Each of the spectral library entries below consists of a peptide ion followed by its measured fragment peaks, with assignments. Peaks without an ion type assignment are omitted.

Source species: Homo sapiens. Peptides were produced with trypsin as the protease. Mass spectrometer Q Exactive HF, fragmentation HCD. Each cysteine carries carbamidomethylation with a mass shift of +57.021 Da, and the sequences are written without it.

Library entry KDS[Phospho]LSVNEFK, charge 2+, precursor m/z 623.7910
120.081,11% immonium F
129.103,29% y1-H2O
130.087,6% y1-NH3
147.113,14% y1
226.119,6% b2-H2O
227.103,3% b2-NH3
244.130,15% b2
276.171,3% y2-H2O
294.182,24% y2
313.151,6% b3-H3PO4
405.214,3% y3-H2O
411.128,2% b3
423.224,2% y3
426.235,5% b4-H3PO4
537.268,7% y4
574.802,100% precursor-H3PO4++
614.785,6% precursor-H2O++
615.277,8% precursor-NH3++
636.336,3% y5
723.368,13% y6
824.356,3% b7
836.453,11% y7
855.422,9% b8-H3PO4
905.474,15% y8-H3PO4
953.399,9% b8
1002.491,6% b9-H3PO4
1003.449,4% y8
1020.501,19% y9-H3PO4
1100.468,2% b9
1118.479,4% y9
Probability correct: 99%

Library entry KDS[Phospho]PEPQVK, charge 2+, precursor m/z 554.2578
129.103,100% y1-H2O
130.087,20% y1-NH3
147.113,33% y1
226.119,25% b2-H2O
227.103,8% b2-NH3
244.130,29% b2
246.182,12% y2
313.151,34% b3-H3PO4
325.187,7% int(PQV)
411.128,12% b3
471.294,45% y4
505.270,82% precursor-H3PO4++
539.247,8% b5-H3PO4
545.253,6% precursor-H2O++
545.745,8% precursor-NH3++
551.283,8% int(PEPQV)
637.223,13% b5
697.389,53% y6
764.357,9% b7-H3PO4
766.410,19% y7-H3PO4
862.335,13% b7
863.424,6% b8-H3PO4
881.437,21% y8-H3PO4
961.405,10% b8
979.413,10% y8
Probability correct: 99%

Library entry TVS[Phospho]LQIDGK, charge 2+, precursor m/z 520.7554
129.103,38% y1-H2O
130.087,26% y1-NH3
147.113,23% y1
173.129,100% a2
201.124,26% b2
204.135,22% y2
319.161,22% y3
355.234,13% int(LQI)
742.411,49% y7-H3PO4
840.388,15% y7
Probability correct: 99%